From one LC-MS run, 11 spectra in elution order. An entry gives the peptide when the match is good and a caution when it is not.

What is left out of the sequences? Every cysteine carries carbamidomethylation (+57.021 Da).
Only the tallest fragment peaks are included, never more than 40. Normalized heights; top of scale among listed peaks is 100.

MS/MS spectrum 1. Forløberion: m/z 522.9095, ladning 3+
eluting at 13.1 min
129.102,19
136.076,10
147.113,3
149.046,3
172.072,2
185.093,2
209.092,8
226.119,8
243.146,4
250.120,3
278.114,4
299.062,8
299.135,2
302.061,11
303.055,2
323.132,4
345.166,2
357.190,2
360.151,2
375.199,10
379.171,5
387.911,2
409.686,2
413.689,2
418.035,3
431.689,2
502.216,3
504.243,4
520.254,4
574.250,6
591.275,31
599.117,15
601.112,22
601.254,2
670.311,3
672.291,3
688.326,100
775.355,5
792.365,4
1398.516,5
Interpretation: NKNYTGNSPSENNK, firm
Fragment annotation:
129.102,19 = y1-18
136.076,10 = imm. Y
147.113,3 = y1
149.046,3 = ?
172.072,2 = int(GN)
185.093,2 = int(SP)
209.092,8 = ?
226.119,8 = b2-17
243.146,4 = b2
250.120,3 = int(NY-28)
278.114,4 = int(NY)
299.062,8 = ?
299.135,2 = int(NSP)
302.061,11 = ?
303.055,2 = ?
323.132,4 = ?
345.166,2 = ?
357.190,2 = b3
360.151,2 = int(TGNS)
375.199,10 = y3
379.171,5 = ?
387.911,2 = ?
409.686,2 = ?
413.689,2 = ?
418.035,3 = ?
431.689,2 = b8-17(2+)
502.216,3 = ?
504.243,4 = y4
520.254,4 = b4
574.250,6 = y5-17
591.275,31 = y5
599.117,15 = ?
601.112,22 = ?
601.254,2 = ?
670.311,3 = y6-18
672.291,3 = ?
688.326,100 = y6
775.355,5 = y7
792.365,4 = b7
1398.516,5 = ?

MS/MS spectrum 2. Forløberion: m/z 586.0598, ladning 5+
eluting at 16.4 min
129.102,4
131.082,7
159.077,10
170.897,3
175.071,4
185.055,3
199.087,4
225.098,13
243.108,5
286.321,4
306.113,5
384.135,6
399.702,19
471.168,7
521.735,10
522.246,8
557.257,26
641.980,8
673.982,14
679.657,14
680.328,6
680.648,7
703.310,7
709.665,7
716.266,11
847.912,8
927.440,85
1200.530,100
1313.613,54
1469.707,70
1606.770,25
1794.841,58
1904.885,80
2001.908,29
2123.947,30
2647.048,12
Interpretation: GTSHMDSSSNQTSHGVISADEGRGEHSR, good
Fragment annotation:
129.102,4 = ?
131.082,7 = a2
159.077,10 = b2
170.897,3 = ?
175.071,4 = int(SS)
185.055,3 = ?
199.087,4 = ?
225.098,13 = int(SH)
243.108,5 = int(NQ)
286.321,4 = ?
306.113,5 = b6-18(2+)
384.135,6 = int(HMD)
399.702,19 = y7(2+)
471.168,7 = int(SHMD)
521.735,10 = y9(2+)
522.246,8 = ?
557.257,26 = y10(2+)
641.980,8 = ?
673.982,14 = ?
679.657,14 = y19(3+)
680.328,6 = ?
680.648,7 = ?
703.310,7 = ?
709.665,7 = ?
716.266,11 = b7
847.912,8 = ?
927.440,85 = y8
1200.530,100 = y11
1313.613,54 = y12
1469.707,70 = y14
1606.770,25 = y15
1794.841,58 = y17
1904.885,80 = y18-18
2001.908,29 = ?
2123.947,30 = y20
2647.048,12 = ?

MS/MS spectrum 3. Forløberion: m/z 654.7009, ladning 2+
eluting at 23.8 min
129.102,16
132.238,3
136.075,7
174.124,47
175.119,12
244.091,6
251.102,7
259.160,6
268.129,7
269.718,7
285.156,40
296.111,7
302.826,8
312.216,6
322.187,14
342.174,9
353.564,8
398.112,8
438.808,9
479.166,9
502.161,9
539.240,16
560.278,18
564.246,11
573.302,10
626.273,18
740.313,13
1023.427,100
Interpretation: none found

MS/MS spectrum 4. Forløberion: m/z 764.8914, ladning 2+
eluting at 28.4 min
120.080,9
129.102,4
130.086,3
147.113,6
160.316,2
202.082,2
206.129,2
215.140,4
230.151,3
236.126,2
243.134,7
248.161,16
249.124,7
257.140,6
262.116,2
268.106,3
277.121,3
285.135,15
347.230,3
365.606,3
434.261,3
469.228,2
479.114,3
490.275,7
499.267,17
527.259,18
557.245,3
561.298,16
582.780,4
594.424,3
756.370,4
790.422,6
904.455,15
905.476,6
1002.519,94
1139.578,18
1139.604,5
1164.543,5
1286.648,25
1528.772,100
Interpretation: LEFHPNQQTSVTK, firm
Fragment annotation:
120.080,9 = imm. F
129.102,4 = y1-18
130.086,3 = y1-17
147.113,6 = y1
160.316,2 = ?
202.082,2 = ?
206.129,2 = ?
215.140,4 = a2
230.151,3 = y2-18
236.126,2 = ?
243.134,7 = b2
248.161,16 = y2
249.124,7 = ?
257.140,6 = int(FH-28)
262.116,2 = ?
268.106,3 = ?
277.121,3 = ?
285.135,15 = int(FH)
347.230,3 = y3
365.606,3 = ?
434.261,3 = y4
469.228,2 = ?
479.114,3 = ?
490.275,7 = ?
499.267,17 = a4
527.259,18 = b4
557.245,3 = ?
561.298,16 = ?
582.780,4 = b10-18(2+)
594.424,3 = ?
756.370,4 = precursor-17(2+)
790.422,6 = ?
904.455,15 = ?
905.476,6 = y8
1002.519,94 = y9
1139.578,18 = y10
1139.604,5 = ?
1164.543,5 = b10-18
1286.648,25 = y11
1528.772,100 = precursor

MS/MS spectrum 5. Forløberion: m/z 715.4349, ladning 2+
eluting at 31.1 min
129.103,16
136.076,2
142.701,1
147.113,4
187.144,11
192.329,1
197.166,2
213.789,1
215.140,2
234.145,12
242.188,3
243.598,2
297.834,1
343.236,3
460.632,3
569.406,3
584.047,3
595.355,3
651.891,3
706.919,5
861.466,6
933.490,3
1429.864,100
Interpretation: KLTLLKEQLESK, good
Fragment annotation:
129.103,16 = y1-18
136.076,2 = ?
142.701,1 = ?
147.113,4 = y1
187.144,11 = ?
192.329,1 = ?
197.166,2 = ?
213.789,1 = ?
215.140,2 = ?
234.145,12 = y2
242.188,3 = b2
243.598,2 = ?
297.834,1 = ?
343.236,3 = b3
460.632,3 = ?
569.406,3 = b5
584.047,3 = ?
595.355,3 = ?
651.891,3 = ?
706.919,5 = precursor-17(2+)
861.466,6 = y7
933.490,3 = ?
1429.864,100 = precursor

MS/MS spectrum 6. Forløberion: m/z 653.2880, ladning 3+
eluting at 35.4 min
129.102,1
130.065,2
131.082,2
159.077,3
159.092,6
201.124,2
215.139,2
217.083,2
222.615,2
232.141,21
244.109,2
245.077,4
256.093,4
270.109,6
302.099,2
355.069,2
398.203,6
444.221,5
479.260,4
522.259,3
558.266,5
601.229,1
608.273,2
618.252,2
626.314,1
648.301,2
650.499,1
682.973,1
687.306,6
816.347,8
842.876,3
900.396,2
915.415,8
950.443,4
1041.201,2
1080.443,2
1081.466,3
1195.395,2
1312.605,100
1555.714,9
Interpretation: ASDEGWPGDKVEENPDGR, firm
Fragment annotation:
129.102,1 = ?
130.065,2 = ?
131.082,2 = a2
159.077,3 = b2
159.092,6 = imm. W
201.124,2 = ?
215.139,2 = ?
217.083,2 = int(DE-28)
222.615,2 = y4(2+)
232.141,21 = y2
244.109,2 = int(GW)
245.077,4 = int(DE)
256.093,4 = b3-18
270.109,6 = int(PGD)
302.099,2 = int(DEG)
355.069,2 = ?
398.203,6 = int(PGDK)
444.221,5 = y4
479.260,4 = ?
522.259,3 = y9(2+)
558.266,5 = y5
601.229,1 = ?
608.273,2 = ?
618.252,2 = ?
626.314,1 = int(PGDKVE)
648.301,2 = y12-17(2+)
650.499,1 = ?
682.973,1 = ?
687.306,6 = y6
816.347,8 = y7
842.876,3 = y15(2+)
900.396,2 = y16(2+)
915.415,8 = y8
950.443,4 = ?
1041.201,2 = ?
1080.443,2 = ?
1081.466,3 = ?
1195.395,2 = ?
1312.605,100 = y12
1555.714,9 = y14

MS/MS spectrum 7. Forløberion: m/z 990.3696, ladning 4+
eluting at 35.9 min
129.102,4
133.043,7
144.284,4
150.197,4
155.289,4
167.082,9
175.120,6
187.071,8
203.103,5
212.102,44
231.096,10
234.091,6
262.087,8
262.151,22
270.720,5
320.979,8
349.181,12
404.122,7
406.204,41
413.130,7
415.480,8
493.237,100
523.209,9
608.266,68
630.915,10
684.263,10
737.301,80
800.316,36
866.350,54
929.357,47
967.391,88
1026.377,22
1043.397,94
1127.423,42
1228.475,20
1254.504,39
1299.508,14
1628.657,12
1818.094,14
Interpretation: [Gln->pyro-Glu]-QEGDKCVENPDPTCNENNGGCDADATCTEEDSGSSR, good
Fragment annotation:
129.102,4 = ?
133.043,7 = imm. C(cam)
144.284,4 = ?
150.197,4 = ?
155.289,4 = ?
167.082,9 = ?
175.120,6 = y1
187.071,8 = int(EG)
203.103,5 = int(TE-28)
212.102,44 = int(NP)
231.096,10 = int(TE)
234.091,6 = int(TC-28)
262.087,8 = int(TC)
262.151,22 = y2
270.720,5 = ?
320.979,8 = ?
349.181,12 = y3
404.122,7 = int(CNE)
406.204,41 = y4
413.130,7 = b4
415.480,8 = ?
493.237,100 = y5
523.209,9 = b5-18
608.266,68 = y6
630.915,10 = ?
684.263,10 = ?
737.301,80 = y7
800.316,36 = b7
866.350,54 = y8
929.357,47 = b8
967.391,88 = y9
1026.377,22 = b9-17
1043.397,94 = b9
1127.423,42 = y10
1228.475,20 = y11
1254.504,39 = ?
1299.508,14 = y12
1628.657,12 = ?
1818.094,14 = ?

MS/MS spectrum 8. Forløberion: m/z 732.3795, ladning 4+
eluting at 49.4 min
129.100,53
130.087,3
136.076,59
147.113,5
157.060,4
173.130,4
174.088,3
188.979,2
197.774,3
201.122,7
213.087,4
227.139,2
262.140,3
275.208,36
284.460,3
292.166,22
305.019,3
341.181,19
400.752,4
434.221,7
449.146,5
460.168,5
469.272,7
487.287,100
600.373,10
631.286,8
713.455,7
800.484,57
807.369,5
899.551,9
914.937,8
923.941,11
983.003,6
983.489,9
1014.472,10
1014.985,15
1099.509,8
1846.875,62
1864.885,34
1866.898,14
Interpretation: YKVTDNEICVRPTNSSYVSLIPDKK, good
Fragment annotation:
129.100,53 = ?
130.087,3 = y1-17
136.076,59 = imm. Y
147.113,5 = y1
157.060,4 = ?
173.130,4 = int(VT-28)
174.088,3 = ?
188.979,2 = ?
197.774,3 = ?
201.122,7 = int(VT)
213.087,4 = int(PD)
227.139,2 = ?
262.140,3 = ?
275.208,36 = y2
284.460,3 = ?
292.166,22 = b2
305.019,3 = ?
341.181,19 = int(PDK)
400.752,4 = y7(2+)
434.221,7 = ?
449.146,5 = ?
460.168,5 = int(TDNE)
469.272,7 = y4-18
487.287,100 = y4
600.373,10 = y5
631.286,8 = ?
713.455,7 = y6
800.484,57 = y7
807.369,5 = ?
899.551,9 = y8
914.937,8 = ?
923.941,11 = b16-18(2+)
983.003,6 = ?
983.489,9 = ?
1014.472,10 = b17(2+)
1014.985,15 = ?
1099.509,8 = ?
1846.875,62 = b16-18
1864.885,34 = b16
1866.898,14 = ?

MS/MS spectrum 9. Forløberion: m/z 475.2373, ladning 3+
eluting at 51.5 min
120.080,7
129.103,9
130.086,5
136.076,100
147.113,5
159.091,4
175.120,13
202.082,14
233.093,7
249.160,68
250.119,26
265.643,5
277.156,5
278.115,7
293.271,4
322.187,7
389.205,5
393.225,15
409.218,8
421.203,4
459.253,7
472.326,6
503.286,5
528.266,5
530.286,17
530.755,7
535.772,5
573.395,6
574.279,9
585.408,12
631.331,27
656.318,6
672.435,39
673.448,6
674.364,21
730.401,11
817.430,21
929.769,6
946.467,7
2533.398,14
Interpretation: LYSNESVTHAFR, firm
Fragment annotation:
120.080,7 = imm. F
129.103,9 = ?
130.086,5 = ?
136.076,100 = imm. Y
147.113,5 = ?
159.091,4 = ?
175.120,13 = y1
202.082,14 = int(SN)
233.093,7 = ?
249.160,68 = a2
250.119,26 = ?
265.643,5 = y4(2+)
277.156,5 = b2
278.115,7 = ?
293.271,4 = ?
322.187,7 = y2
389.205,5 = ?
393.225,15 = y3
409.218,8 = y7(2+)
421.203,4 = ?
459.253,7 = ?
472.326,6 = ?
503.286,5 = ?
528.266,5 = ?
530.286,17 = y4
530.755,7 = y9(2+)
535.772,5 = ?
573.395,6 = ?
574.279,9 = y10(2+)
585.408,12 = ?
631.331,27 = y5
656.318,6 = ?
672.435,39 = ?
673.448,6 = ?
674.364,21 = ?
730.401,11 = y6
817.430,21 = y7
929.769,6 = ?
946.467,7 = y8
2533.398,14 = ?

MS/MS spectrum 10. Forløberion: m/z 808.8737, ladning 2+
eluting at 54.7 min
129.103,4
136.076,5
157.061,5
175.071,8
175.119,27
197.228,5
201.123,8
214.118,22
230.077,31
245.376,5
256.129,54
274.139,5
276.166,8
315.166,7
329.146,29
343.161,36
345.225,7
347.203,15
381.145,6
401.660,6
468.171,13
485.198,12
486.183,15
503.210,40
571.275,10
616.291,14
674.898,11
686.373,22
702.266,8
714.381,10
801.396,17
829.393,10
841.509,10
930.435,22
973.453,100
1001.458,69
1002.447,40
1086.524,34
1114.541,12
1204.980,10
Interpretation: unassigned

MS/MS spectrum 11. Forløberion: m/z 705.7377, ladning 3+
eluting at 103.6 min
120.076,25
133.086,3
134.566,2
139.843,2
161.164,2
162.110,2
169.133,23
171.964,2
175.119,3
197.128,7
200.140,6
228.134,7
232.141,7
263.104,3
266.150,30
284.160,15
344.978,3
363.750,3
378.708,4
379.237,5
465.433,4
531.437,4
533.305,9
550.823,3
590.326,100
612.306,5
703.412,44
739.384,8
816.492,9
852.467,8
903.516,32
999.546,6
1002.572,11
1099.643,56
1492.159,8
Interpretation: QVILNMGLFPVSLLGTTVGR, good
Fragment annotation:
120.076,25 = ?
133.086,3 = ?
134.566,2 = ?
139.843,2 = ?
161.164,2 = ?
162.110,2 = ?
169.133,23 = int(PV-28)
171.964,2 = ?
175.119,3 = y1
197.128,7 = int(PV)
200.140,6 = a2
228.134,7 = b2
232.141,7 = y2
263.104,3 = ?
266.150,30 = int(PVS-18)
284.160,15 = int(PVS)
344.978,3 = ?
363.750,3 = ?
378.708,4 = ?
379.237,5 = ?
465.433,4 = ?
531.437,4 = ?
533.305,9 = y5
550.823,3 = ?
590.326,100 = y6
612.306,5 = ?
703.412,44 = y7
739.384,8 = b7-17
816.492,9 = y8
852.467,8 = b8-17
903.516,32 = y9
999.546,6 = ?
1002.572,11 = ?
1099.643,56 = y11
1492.159,8 = ?

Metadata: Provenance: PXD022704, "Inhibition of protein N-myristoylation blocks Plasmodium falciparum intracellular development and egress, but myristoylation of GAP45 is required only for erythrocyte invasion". The specimen is from Plasmodium falciparum 3D7. The study tests how inhibiting N-myristoyltransferase with IMP-1002 during schizogony affects protein myristoylation in synchronized blood-stage Plasmodium falciparum. Parasites were metabolically labelled with the myristic acid analogue YnMyr for 11 hours (34 to 45 hours post-invasion) in the presence of IMP-1002 or DMSO. Labelled proteins were click-tagged, enriched on neutravidin and quantified label-free, with 3 biological replicates each injected 3 times. Recorded for this sample: strain: 3D7; material: schizont-stage parasites (saponin-lysed infected erythrocytes); treatment: vehicle (DMSO); time: 11 hours labelling, 34 to 45 hours post-invasion; medium: RPMI 1640 with Albumax II; extract: YnMyr-labelled proteins, neutravidin enriched. The peptides come from proteins digested with trypsin. MS used: Q Exactive.